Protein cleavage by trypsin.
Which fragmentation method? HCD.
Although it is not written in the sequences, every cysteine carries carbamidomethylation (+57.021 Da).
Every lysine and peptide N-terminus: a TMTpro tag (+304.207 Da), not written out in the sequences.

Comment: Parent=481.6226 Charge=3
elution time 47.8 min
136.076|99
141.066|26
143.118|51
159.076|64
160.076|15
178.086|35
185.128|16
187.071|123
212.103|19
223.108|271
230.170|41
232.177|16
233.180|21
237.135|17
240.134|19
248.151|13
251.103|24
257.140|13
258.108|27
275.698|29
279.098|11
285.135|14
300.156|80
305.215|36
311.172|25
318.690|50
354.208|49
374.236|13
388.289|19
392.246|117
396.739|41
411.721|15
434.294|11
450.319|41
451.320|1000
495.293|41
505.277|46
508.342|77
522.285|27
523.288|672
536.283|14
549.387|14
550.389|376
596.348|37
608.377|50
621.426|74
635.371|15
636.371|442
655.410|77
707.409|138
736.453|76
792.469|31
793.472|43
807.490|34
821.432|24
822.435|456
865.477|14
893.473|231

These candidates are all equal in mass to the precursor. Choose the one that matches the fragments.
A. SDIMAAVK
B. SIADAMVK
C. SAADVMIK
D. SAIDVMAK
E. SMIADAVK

It is E, SMIADAVK. Number of matched b and y ions: 7 for A, 5 for B, 2 for C, 2 for D and 12 for E.

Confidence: confident
Peak identities: 451.32 is y1+; 523.29 is b2+; 822.44 is b5+; 636.37 is b3+; 550.39 is y2+; 893.47 is b6+; 707.41 is b4+; 187.07 is AD internal; 392.25 is b1+; 300.16 is IAD internal; 736.45 is y4+; 621.43 is y3+; 159.08 is AD-CO internal; 608.38 is a3+; 505.28 is b2-H2O+; 495.29 is a2+; 305.22 is cleaved tag; 807.49 is y5+; 275.70 is y2++; 258.11 is ADA internal; 185.13 is IA internal; 865.48 is a6+; 434.29 is y1-NH3+